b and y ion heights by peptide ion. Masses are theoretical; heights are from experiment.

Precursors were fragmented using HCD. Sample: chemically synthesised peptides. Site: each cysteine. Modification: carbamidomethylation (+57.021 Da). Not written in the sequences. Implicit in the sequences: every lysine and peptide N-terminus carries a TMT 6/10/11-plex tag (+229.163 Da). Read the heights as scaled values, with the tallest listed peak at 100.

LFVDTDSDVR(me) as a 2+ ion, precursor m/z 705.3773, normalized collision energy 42
[189.135,33] y1;
[288.203,100] y2;
[343.254,24] b1;
[490.262,5] y4;
[490.323,13] b2;
[589.391,5] b3;
[704.418,8] b4;
[706.337,4] y6;
[920.493,3] b6;
[1067.500,1] y9;
[1122.552,3] b8

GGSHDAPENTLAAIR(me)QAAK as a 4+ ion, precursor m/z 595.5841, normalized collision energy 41
[284.656,28] b4++;
[342.169,100] b5++;
[344.213,4] b2;
[376.276,7] y1;
[377.688,17] b6++;
[408.766,1] y5++;
[426.214,2] b7++;
[431.245,24] b3;
[447.313,6] y2;
[465.308,2] y6++;
[490.735,3] b8++;
[500.827,6] y7++;
[518.350,7] y3;
[536.345,18] y8++;
[542.656,1] y13+++;
[547.757,2] b9++;
[568.304,5] b4;
[592.887,13] y9++;
[643.411,11] y10++;
[646.409,7] y4;
[683.331,33] b5;
[698.382,5] y18+++;
[700.433,24] y11++;
[754.368,11] b6;
[764.954,14] y12++;
[813.480,28] y13++;
[848.999,5] y14++;
[906.512,1] y15++;
[1071.684,2] y8

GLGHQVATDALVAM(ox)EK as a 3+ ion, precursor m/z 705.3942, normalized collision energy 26
[297.682,1] b4++;
[326.681,3] y3++;
[361.711,22] b5++;
[376.276,13] y1;
[411.245,20] b6++;
[446.764,18] b7++;
[457.297,1] b3;
[468.275,2] y6++;
[497.288,7] b8++;
[505.318,15] y2;
[554.801,43] b9++;
[590.320,100] b10++;
[594.356,7] b4;
[646.862,55] b11++;
[647.350,48] y10++;
[652.354,22] y3;
[696.396,24] b12++;
[696.884,24] y11++;
[722.415,5] b5;
[723.391,54] y4;
[731.914,9] b13++;
[805.432,2] b14++;
[821.483,4] b6;
[822.459,28] y5;
[869.953,2] b15++;
[892.520,2] b7;
[935.543,7] y6;
[1006.580,4] y7;
[1108.595,2] b9;
[1121.607,3] y8;
[1179.632,3] b10;
[1222.655,3] y9;
[1292.716,3] b11;
[1293.692,5] y10;
[1391.784,2] b12;
[1392.761,2] y11

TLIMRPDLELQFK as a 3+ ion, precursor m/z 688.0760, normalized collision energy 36
[331.218,21] b1;
[376.276,36] y1;
[422.767,21] b5++;
[444.302,14] b2;
[523.344,50] y2;
[528.807,100] b7++;
[557.386,36] b3;
[649.871,21] b9++;
[651.403,29] y3;
[706.413,7] b10++;
[764.487,29] y4;
[770.442,21] b11++;
[809.963,7] y11++;
[866.505,14] y12++;
[893.529,14] y5;
[1006.613,43] y6;
[1218.693,21] y8

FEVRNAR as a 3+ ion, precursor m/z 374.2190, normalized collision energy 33
[175.119,16] y1;
[246.156,6] y2;
[258.654,2] y4++;
[308.188,100] y5++;
[360.199,16] y3;
[372.709,4] y6++;
[377.239,22] b1;
[381.229,7] b4++;
[438.250,9] b5++;
[473.769,7] b6++;
[506.281,43] b2;
[605.350,4] b3;
[744.411,1] y6

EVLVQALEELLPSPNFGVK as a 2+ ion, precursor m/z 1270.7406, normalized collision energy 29
[359.213,3] b1;
[376.276,14] y1;
[458.281,7] b2;
[532.366,7] y3;
[571.365,10] b3;
[670.434,19] b4;
[679.434,3] y4;
[798.492,13] b5;
[869.529,16] b6;
[890.530,18] y6;
[977.562,3] y7;
[982.613,13] b7;
[1074.615,100] y8;
[1111.656,13] b8;
[1187.699,15] y9;
[1240.699,26] b9;
[1300.783,7] y10;
[1353.783,31] b10;
[1429.825,8] y11;
[1466.867,45] b11;
[1558.868,6] y12;
[1650.952,3] b13;
[1671.952,3] y13;
[1742.989,5] y14;
[1871.048,3] y15

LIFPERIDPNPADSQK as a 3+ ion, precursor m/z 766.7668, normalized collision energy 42
[343.254,100] b1;
[376.276,54] y1;
[437.745,4] y6++;
[456.338,79] b2;
[493.305,29] b6++;
[504.334,15] y2;
[549.847,5] b7++;
[591.366,64] y3;
[603.407,65] b3;
[607.361,82] b8++;
[700.460,1] b4;
[706.393,15] y4;
[712.909,3] b10++;
[735.399,1] y11++;
[761.435,2] b11++;
[777.430,8] y5;
[829.502,10] b5;
[848.447,2] y13++;
[854.467,5] b13++;
[874.483,29] y6;
[921.981,2] y14++;
[978.523,1] y15++;
[985.603,7] b6;
[988.526,4] y7;
[1085.579,20] y8;
[1213.714,7] b8;
[1424.810,1] b10